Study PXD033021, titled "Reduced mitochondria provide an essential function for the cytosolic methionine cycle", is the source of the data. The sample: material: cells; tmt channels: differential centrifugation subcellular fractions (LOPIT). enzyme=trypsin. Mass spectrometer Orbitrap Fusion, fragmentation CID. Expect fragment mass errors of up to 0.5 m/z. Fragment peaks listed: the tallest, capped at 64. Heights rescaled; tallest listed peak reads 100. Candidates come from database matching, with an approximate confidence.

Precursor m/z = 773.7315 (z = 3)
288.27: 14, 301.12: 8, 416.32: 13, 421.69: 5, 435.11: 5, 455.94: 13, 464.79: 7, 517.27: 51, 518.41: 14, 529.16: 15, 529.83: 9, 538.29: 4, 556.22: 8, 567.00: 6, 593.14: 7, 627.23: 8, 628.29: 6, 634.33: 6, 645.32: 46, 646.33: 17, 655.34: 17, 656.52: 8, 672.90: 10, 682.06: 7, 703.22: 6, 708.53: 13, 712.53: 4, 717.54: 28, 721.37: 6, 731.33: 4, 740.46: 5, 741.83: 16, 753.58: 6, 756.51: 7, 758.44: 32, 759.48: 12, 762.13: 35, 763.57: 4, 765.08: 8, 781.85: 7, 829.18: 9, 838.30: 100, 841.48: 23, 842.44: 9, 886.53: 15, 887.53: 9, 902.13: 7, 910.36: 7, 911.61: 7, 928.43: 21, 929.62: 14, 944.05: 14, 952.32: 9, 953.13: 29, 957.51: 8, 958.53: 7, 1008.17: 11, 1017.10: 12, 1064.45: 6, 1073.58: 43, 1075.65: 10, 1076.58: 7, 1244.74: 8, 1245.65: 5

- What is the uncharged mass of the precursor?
  By the relation M = (m/z − 1.00728) × 3, M is 2318.173 Da.

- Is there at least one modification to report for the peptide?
  Yes. Modification(s): a TMT 6/10/11-plex tag on the N-terminus.

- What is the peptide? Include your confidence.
  [TMT6plex]-APSAVDASFGDDAQIQTQLR (confidence 0.99)

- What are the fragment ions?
  288.27 y2, 301.12 b1, 416.32 y3, 517.27 y4, 518.41 y4 M+1, 556.22 b4, 567.00 b10²⁺, 645.32 y5, 646.33 y5 M+1, 655.34 b5, 656.52 b5 M+1, 672.90 b12-H2O²⁺, 682.06 b12²⁺, 708.53 b13-H2O²⁺, 717.54 b13²⁺, 740.46 y6-H2O, 758.44 y6, 759.48 y6 M+1, 829.18 b15-H2O²⁺, 838.30 b15²⁺, 841.48 b7, 842.44 b7 M+1, 886.53 y7, 887.53 y7 M+1, 902.13 b16²⁺, 928.43 b8, 929.62 b8 M+1, 952.32 b17²⁺ or y18-H2O²⁺, 957.51 y8, 1075.65 b9, 1076.58 b9 M+1, 1244.74 y11, 1245.65 y11 M+1

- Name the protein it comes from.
  Inner dynein arm light chain (PAPYR_2987, A0ABQ8UNJ6), residues 493 to 512.

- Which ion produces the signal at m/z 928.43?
  m/z 928.43, ion b8, the first 8 residues (APSAVDAS), charge 1+.

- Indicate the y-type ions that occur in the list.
  y2, y3, y4, y5, y6, y7, y8 and y11.

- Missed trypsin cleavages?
  Missed cleavages: none.